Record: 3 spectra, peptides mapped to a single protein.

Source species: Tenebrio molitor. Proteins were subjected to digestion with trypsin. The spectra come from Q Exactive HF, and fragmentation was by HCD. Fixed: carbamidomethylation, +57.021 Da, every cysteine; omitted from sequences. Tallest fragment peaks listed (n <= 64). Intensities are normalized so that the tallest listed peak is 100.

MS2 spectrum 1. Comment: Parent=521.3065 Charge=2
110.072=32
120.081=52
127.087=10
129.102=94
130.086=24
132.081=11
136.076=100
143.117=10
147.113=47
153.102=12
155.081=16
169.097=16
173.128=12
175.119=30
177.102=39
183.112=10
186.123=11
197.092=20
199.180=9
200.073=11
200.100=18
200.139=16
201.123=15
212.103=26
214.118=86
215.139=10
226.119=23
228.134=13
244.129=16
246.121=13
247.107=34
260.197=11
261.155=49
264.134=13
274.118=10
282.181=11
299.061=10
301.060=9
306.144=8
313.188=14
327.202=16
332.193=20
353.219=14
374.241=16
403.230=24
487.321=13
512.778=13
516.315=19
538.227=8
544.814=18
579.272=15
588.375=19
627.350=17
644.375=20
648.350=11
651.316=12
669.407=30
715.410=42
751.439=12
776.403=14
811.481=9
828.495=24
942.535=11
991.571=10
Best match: VNLAQLAANK
Chance of being right: 99%
Ions assigned: y1-18 = 129.10; b2 = 214.12; y2 = 261.16; y1 = 147.11; y7 = 715.41; y8 = 828.50; y1-17 = 130.09; y4 = 403.23; b2-17 = 197.09; y3 = 332.19; y6 = 644.38; y5 = 516.32; y6-17 = 627.35; b3 = 327.20; y2-17 = 244.13; internal LAQ = 313.19; a2 = 186.12; y9 = 942.54

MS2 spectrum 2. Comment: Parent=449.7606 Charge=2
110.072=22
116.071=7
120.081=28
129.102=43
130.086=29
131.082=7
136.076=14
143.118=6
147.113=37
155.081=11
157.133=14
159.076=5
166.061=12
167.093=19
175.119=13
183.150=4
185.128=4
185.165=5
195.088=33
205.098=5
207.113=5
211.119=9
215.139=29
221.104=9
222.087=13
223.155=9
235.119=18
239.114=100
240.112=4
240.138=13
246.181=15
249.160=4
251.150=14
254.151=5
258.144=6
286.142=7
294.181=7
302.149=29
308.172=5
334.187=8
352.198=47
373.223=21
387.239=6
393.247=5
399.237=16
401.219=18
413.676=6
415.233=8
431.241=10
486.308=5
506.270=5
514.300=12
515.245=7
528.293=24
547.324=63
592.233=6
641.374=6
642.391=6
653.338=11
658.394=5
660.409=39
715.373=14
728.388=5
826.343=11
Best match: THLPGFVK
Chance of being right: 99%
Ions assigned: b2 = 239.11; y5 = 547.32; b3 = 352.20; y1-18 = 129.10; y6 = 660.41; y1 = 147.11; internal PGF = 302.15; y1-17 = 130.09; immonium F = 120.08; immonium H = 110.07; internal PGFV = 401.22; y7^2+ = 399.24; y2 = 246.18; internal HL = 251.15; internal PG = 155.08; b6 = 653.34; b4-18 = 431.24; a2 = 211.12; internal HL-28 = 223.16; b2-18 = 221.10; internal LPGF = 415.23; b3-18 = 334.19; y3 = 393.25; b5 = 506.27; internal GF = 205.10

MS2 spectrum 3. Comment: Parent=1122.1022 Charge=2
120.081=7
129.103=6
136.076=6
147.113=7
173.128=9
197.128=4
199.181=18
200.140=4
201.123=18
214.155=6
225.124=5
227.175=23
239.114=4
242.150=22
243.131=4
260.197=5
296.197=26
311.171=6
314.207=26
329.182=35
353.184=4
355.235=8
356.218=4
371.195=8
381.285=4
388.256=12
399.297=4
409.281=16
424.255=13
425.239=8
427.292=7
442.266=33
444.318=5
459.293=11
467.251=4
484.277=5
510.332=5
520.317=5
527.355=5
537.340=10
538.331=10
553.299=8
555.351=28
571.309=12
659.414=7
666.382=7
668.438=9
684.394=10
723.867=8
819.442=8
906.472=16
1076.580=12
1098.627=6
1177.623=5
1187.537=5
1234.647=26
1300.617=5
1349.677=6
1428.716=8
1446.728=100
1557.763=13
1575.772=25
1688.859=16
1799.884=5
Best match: IISLQIEPDGTGLSCSLAGAIK
Chance of being right: 99%
Ions assigned: y15 = 1446.73; internal SLQ = 329.18; y5-17 = 442.27; b5 = 555.35; y13 = 1234.65; b3 = 314.21; b3-18 = 296.20; y16 = 1575.77; b2 = 227.18; internal LQ = 242.15; a2 = 199.18; internal IS = 201.12; y9 = 906.47; b4-18 = 409.28; y17 = 1688.86; y16-18 = 1557.76; y11 = 1076.58; y4 = 388.26; y5 = 459.29; b5-18 = 537.34; b6 = 668.44; internal IS-28 = 173.13; y15-18 = 1428.72; internal QIE = 371.20; y8 = 819.44; y15^2+ = 723.87; internal LQI = 355.24; b4 = 427.29; y1 = 147.11; y7 = 659.41; internal LQ-28 = 214.16; y1-18 = 129.10; internal SLQ-18 = 311.17; y14 = 1349.68; a5 = 527.36; y18-17 = 1799.88; internal LQIE = 484.28; y12 = 1177.62; y2 = 260.20; internal QIE-18 = 353.18; a4 = 399.30

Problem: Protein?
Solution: Peroxiredoxin-5 (GEV33_002862, A0A8J6HSB9).

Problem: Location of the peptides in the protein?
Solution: VNLAQLAANK (23-32), THLPGFVK (50-57), IISLQIEPDGTGLSCSLAGAIK (134-155).

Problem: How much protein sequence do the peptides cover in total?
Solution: Covered: 40 of 156 residues = 26%.